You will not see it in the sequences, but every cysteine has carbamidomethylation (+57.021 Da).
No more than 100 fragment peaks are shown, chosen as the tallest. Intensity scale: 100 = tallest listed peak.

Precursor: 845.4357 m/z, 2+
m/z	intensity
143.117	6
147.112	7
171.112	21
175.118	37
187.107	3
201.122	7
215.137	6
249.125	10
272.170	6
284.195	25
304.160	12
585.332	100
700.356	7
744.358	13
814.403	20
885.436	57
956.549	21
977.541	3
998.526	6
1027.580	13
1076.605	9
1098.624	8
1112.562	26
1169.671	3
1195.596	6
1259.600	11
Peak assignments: y1 (175.118), b2 (187.107), y2 (304.160), y5 (585.332), y6 (700.356), y7 (814.403), y8 (885.436), y9 (998.526), y10 (1112.562)
Candidate: SVMFINLANDPAIER [almost certain, 99%]
Modified residues: none | Chemical formula: C74H120N20O23S | Calculated mass: 1688.8556 Da | Precursor neutral mass: 1688.857 Da | Stretches of unproven order: S1-V2, M3-I5, P11-I13

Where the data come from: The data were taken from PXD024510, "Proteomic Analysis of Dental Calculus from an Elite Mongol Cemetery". Sample conditions: organism: Homo sapiens; material: dental calculus (archaeological); extract: SP3 protein extraction, trypsin digest. Digestion enzyme: trypsin. Acquisition instrument: Q Exactive.